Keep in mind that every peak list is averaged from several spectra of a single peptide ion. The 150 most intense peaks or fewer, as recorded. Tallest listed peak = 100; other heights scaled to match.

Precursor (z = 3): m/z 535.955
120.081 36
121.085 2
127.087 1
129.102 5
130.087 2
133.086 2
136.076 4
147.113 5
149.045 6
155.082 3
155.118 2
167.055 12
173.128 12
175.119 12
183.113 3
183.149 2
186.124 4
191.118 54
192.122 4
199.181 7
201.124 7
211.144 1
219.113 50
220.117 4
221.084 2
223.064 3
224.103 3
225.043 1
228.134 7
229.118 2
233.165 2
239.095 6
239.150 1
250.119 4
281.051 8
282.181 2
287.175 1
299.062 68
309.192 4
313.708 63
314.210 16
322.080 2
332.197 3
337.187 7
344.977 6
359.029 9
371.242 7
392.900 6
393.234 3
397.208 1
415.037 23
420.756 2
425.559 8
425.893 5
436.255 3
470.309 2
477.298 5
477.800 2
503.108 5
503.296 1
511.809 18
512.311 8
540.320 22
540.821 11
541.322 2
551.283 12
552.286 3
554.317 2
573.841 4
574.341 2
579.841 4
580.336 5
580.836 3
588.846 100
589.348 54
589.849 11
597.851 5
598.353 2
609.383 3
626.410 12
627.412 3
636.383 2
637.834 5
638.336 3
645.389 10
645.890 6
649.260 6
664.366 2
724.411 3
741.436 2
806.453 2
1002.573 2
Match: AFLPGS(ph)LVDVRPVR [secure]
Mods: phosphorylation on S6 | Matched intensity: 66% | Bonds covered: 8 of 13 | Protein: Small ribosomal subunit protein bS1 (rpsA, P0AG67) | Residues: 129-142 | Organism: Escherichia coli | Residues whose order the peaks leave open: A1-F2, P4-S6, V10-R11, P12-V13
Ion assignments:
- imm F, 120.081
- imm F isotope, 121.085
- PG-CO internal, 127.087
- PG internal, 155.082
- y1, 175.119
- LP-CO internal, 183.149
- y3++, 186.124
- a2, 191.118
- a2 isotope, 192.122
- LP internal, 211.144
- b2, 219.113
- b2 isotope, 220.117
- y5++, 313.708
- y5++ isotope, 314.210
- PGS(ph) internal, 322.080
- b3, 332.197
- y3, 371.242
- y7++, 420.756
- y11+++, 425.559
- y11+++ isotope, 425.893
- y8++, 477.298
- y8++ isotope, 477.800
- precursor-H3PO4+++, 503.296
- y9-H3PO4++, 511.809
- y9-H3PO4++ isotope, 512.311
- y10-H3PO4++, 540.320
- y10-H3PO4++ isotope, 540.821
- y10-H3PO4++ 2nd isotope, 541.322
- y11-H3PO4++, 588.846
- y11-H3PO4++ isotope, 589.348
- y11-H3PO4++ 2nd isotope, 589.849
- y5-NH3, 609.383
- y5, 626.410
- y5 isotope, 627.412
- y11++, 637.834
- y11++ isotope, 638.336
- y12-H3PO4++, 645.389
- y12-H3PO4++ isotope, 645.890
- PGS(ph)LVD internal, 649.260
- y6-NH3, 724.411
- y6, 741.436

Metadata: Source species: Escherichia coli. How were the ions fragmented? By HCD.